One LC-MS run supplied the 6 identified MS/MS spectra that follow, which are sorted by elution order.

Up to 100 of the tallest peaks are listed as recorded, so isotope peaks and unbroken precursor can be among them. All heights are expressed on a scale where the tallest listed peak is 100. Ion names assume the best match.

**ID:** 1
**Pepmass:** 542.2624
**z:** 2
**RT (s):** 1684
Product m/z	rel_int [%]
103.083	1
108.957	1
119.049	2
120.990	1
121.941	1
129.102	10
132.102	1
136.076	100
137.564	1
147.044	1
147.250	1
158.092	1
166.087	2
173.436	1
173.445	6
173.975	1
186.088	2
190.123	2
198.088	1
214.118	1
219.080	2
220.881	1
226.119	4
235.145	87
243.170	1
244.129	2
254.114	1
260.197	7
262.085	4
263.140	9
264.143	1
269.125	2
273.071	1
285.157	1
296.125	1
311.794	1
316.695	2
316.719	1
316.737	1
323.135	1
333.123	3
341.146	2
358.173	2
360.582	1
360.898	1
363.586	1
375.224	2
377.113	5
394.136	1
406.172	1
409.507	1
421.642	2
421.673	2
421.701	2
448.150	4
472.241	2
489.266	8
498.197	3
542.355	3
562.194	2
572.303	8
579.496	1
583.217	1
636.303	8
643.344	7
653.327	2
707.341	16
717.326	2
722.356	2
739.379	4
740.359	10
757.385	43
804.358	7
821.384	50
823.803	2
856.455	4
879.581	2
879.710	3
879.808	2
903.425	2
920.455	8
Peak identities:
* 132.102 = y1
* 260.197 = y2
* 375.224 = y3
* 489.266 = y4
* 636.303 = y5
* 707.341 = y6
* 821.384 = y7
* 920.455 = y8
* 263.140 = b2
* 243.170 = y2-17
* 472.241 = y4-17
* 572.303 = y5-64
* 643.344 = y6-64
* 757.385 = y7-64
* 804.358 = y7-17
* 856.455 = y8-64
* 903.425 = y8-17
* 235.145 = a2
* 158.092 = internal-NA-28
* 186.088 = internal-NA
* 214.118 = internal-VN
* 219.080 = internal-AM[+15.9949]
* 244.129 = internal-DK
* 262.085 = internal-M[+15.9949]N
* 285.157 = internal-VNA
* 333.123 = internal-NAM[+15.9949]
* 358.173 = internal-NDK
* 377.113 = internal-M[+15.9949]ND
* 448.150 = internal-AM[+15.9949]ND
* 136.076 = immonium Y
* 264.143 = b2 isotope
Putative peptide: YVNAM[+15.9949]NDKI (firm)
Calculated mass: 1082.5066 Da; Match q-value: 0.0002; Observed mass: 1082.510 Da

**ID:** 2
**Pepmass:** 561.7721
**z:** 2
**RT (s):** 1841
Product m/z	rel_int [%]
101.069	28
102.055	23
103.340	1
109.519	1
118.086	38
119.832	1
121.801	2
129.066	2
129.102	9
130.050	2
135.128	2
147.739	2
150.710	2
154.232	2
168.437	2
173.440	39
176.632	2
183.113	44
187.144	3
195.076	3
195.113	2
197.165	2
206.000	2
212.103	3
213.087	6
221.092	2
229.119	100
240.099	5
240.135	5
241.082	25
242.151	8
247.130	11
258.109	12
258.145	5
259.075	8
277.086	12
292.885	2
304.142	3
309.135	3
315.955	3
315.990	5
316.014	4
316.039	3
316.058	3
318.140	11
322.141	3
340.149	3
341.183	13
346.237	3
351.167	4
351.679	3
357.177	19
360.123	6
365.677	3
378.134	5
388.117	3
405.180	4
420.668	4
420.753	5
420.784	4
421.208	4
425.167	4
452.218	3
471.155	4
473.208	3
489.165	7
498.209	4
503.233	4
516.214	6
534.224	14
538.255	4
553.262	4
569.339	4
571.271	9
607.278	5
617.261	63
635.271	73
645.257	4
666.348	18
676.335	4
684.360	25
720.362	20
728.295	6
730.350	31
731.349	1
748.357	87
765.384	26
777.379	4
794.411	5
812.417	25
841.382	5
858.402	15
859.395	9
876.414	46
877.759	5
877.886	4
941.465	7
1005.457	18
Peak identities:
* 118.086 = y1
* 247.130 = y2
* 258.145 = b2
* 405.180 = b3
* 534.224 = b4
* 635.271 = b5
* 318.140 = b5^2+
* 748.357 = b6
* 876.414 = b7
* 1005.457 = b8
* 503.233 = b8^2+
* 229.119 = y2-18
* 357.177 = y3-18
* 240.135 = b2-18
* 341.183 = b3-64
* 516.214 = b4-18
* 571.271 = b5-64
* 617.261 = b5-18
* 309.135 = b5-18^2+
* 684.360 = b6-64
* 730.350 = b6-18
* 365.677 = b6-18^2+
* 812.417 = b7-64
* 858.402 = b7-18
* 859.395 = b7-17
* 941.465 = b8-64
* 607.278 = a5
* 720.362 = a6
* 553.262 = parent-17^2+
* 240.099 = internal-QE-18
* 242.151 = internal-LQ
* 258.109 = internal-QE
* 259.075 = internal-EM[+15.9949]-18
* 277.086 = internal-EM[+15.9949]
* 360.123 = internal-M[+15.9949]ET-18
* 378.134 = internal-M[+15.9949]ET
* 102.055 = immonium E
* 731.349 = b6-18 isotope
Putative peptide: KEM[+15.9949]ETLQEV (firm)
Calculated mass: 1121.5274 Da; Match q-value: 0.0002; Observed mass: 1121.530 Da

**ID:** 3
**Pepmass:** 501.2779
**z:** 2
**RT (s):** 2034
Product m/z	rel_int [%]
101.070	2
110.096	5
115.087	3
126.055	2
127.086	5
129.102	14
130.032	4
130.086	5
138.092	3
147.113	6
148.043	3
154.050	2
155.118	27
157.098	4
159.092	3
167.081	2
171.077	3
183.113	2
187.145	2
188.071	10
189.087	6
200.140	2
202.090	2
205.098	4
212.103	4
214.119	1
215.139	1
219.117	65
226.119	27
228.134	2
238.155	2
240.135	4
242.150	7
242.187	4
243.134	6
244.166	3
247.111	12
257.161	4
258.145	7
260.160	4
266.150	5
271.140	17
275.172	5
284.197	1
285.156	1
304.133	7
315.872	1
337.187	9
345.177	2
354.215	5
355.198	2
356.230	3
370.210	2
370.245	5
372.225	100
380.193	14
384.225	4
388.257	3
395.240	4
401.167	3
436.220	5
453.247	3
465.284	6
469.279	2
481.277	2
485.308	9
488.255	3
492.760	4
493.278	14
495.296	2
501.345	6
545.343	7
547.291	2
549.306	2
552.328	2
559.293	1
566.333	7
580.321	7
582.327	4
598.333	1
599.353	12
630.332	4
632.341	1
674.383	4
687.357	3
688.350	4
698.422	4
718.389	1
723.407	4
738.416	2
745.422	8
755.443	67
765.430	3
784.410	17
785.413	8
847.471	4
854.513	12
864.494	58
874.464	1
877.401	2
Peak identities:
* 147.113 = y1
* 275.172 = y2
* 372.225 = y3
* 485.308 = y4
* 599.353 = y5
* 698.422 = y6
* 755.443 = y7
* 854.513 = y8
* 247.111 = b2
* 304.133 = b3
* 630.332 = b6
* 129.102 = y1-18
* 130.086 = y1-17
* 257.161 = y2-18
* 258.145 = y2-17
* 354.215 = y3-18
* 355.198 = y3-17
* 582.327 = y5-17
* 738.416 = y7-17
* 183.113 = b2-64
* 240.135 = b3-64
* 453.247 = b5-64
* 566.333 = b6-64
* 219.117 = a2
* 469.279 = parent-64^2+
* 492.760 = parent-17^2+
* 157.098 = internal-VG
* 200.140 = internal-NL-28
* 214.119 = internal-VN
* 226.119 = internal-PQ
* 228.134 = internal-NL
* 271.140 = internal-GVN
* 370.210 = internal-VGVN
* 384.225 = internal-GVNL
* 101.070 = immonium Q
Putative peptide: M[+15.9949]VGVNLPQK (firm)
Calculated mass: 1000.5376 Da; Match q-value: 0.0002; Observed mass: 1000.541 Da
Apparently also in the isolation window: QEAESAVRL, charge 2, m/z 501.77; its peaks: y5 545.343, y6 674.383, y7 745.422, y8 874.464

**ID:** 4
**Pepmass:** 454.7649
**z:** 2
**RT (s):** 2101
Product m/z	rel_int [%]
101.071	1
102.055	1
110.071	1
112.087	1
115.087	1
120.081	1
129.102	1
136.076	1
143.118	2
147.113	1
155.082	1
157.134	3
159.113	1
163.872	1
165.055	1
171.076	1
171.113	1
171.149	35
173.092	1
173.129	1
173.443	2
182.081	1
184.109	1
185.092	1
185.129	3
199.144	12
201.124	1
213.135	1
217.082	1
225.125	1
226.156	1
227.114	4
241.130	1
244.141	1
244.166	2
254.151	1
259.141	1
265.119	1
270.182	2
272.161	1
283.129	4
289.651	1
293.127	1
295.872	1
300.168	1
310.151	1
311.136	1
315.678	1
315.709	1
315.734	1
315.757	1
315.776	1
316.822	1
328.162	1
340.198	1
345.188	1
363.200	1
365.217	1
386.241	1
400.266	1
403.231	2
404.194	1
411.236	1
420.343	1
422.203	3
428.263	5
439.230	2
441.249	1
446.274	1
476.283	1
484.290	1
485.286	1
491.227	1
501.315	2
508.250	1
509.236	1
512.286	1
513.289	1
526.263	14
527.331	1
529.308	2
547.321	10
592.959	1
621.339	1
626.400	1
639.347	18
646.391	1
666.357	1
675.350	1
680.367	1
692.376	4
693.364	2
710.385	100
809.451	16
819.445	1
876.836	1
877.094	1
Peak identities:
* 182.081 = y1
* 283.129 = y2
* 439.230 = y3
* 526.263 = y4
* 639.347 = y5
* 710.385 = y6
* 809.451 = y7
* 199.144 = b2
* 270.182 = b3
* 626.400 = b6
* 265.119 = y2-18
* 422.203 = y3-17
* 508.250 = y4-18
* 509.236 = y4-17
* 621.339 = y5-18
* 692.376 = y6-18
* 693.364 = y6-17
* 171.149 = a2
* 143.118 = internal-VA-28
* 157.134 = internal-AL-28
* 171.113 = internal-VA
* 173.129 = internal-LS-28
* 185.129 = internal-AL
* 201.124 = internal-LS
* 244.141 = internal-SR
* 254.151 = internal-ALS-18
* 272.161 = internal-ALS
* 345.188 = internal-SRT
* 428.263 = internal-ALSR
* 112.087 = immonium R-17
* 136.076 = immonium Y
Putative peptide: VVALSRTY (firm)
Calculated mass: 907.5127 Da; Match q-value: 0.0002; Observed mass: 907.515 Da

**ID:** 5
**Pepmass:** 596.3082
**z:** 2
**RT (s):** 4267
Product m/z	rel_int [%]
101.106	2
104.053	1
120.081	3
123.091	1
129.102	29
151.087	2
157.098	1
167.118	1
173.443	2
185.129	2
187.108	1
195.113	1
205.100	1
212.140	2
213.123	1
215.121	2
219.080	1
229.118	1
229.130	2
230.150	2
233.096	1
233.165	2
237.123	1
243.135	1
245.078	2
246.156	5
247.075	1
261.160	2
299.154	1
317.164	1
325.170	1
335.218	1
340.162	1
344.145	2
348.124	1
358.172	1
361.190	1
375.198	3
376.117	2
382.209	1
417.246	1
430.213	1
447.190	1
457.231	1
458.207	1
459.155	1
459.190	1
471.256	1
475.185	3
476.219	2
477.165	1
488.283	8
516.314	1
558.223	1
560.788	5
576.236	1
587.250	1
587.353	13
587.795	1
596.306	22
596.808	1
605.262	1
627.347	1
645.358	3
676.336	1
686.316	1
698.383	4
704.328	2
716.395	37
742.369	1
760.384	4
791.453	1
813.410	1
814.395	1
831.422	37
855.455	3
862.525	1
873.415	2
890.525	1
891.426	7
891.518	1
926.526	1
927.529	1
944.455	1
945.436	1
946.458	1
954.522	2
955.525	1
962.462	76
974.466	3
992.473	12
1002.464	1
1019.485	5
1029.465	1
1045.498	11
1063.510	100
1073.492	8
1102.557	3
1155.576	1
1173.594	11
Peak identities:
* 246.156 = y2
* 375.198 = y3
* 488.283 = y4
* 587.353 = y5
* 716.395 = y6
* 831.422 = y7
* 962.462 = y8
* 1063.510 = y9
* 230.150 = b2
* 361.190 = b3
* 476.219 = b4
* 605.262 = b5
* 704.328 = b6
* 946.458 = b8
* 1102.557 = b9
* 229.130 = y2-17
* 358.172 = y3-17
* 471.256 = y4-17
* 698.383 = y6-18
* 813.410 = y7-18
* 814.395 = y7-17
* 944.455 = y8-18
* 945.436 = y8-17
* 1045.498 = y9-18
* 212.140 = b2-18
* 213.123 = b2-17
* 458.207 = b4-18
* 459.190 = b4-17
* 587.250 = b5-18
* 686.316 = b6-18
* 101.106 = a1
* 676.336 = a6
* 587.795 = parent-17^2+
* 596.306 = parent^2+
* 205.100 = internal-TM-28
* 219.080 = internal-MD-28
* 229.118 = internal-EV
* 233.096 = internal-TM
* 243.135 = internal-IE
* 245.078 = internal-DE
* 247.075 = internal-MD
* 344.145 = internal-DEV
* 348.124 = internal-TMD
* 376.117 = internal-MDE
* 457.231 = internal-DEVI
* 475.185 = internal-MDEV
* 477.165 = internal-TMDE
* 104.053 = immonium M
* 596.808 = parent^2+ isotope
Putative peptide: KTMDEVIERA (firm)
Calculated mass: 1190.5965 Da; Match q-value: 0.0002; Observed mass: 1190.602 Da

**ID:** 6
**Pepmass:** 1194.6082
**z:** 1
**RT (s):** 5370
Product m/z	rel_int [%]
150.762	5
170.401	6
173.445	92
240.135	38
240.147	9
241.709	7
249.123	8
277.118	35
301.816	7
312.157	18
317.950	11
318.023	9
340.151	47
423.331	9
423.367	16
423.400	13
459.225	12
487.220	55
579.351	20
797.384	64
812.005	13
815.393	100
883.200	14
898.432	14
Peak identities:
* 579.351 = y5
* 340.151 = b3
* 487.220 = b4
* 815.393 = b7
* 797.384 = b7-18
* 898.432 = b8-18
* 312.157 = a3
* 459.225 = a4
* 249.123 = internal-TF
* 277.118 = internal-FE
Putative peptide: [-17.0265]-QEVFEKATFI (good)
Calculated mass: 1193.5968 Da; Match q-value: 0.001; Observed mass: 1193.601 Da

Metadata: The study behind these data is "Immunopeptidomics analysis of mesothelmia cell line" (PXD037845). Taxonomy: Homo sapiens. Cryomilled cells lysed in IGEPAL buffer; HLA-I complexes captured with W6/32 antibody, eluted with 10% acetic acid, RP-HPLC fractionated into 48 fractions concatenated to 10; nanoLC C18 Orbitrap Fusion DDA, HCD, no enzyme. The experiment did not involve protease digestion of the sample. These spectra were measured on Orbitrap Fusion.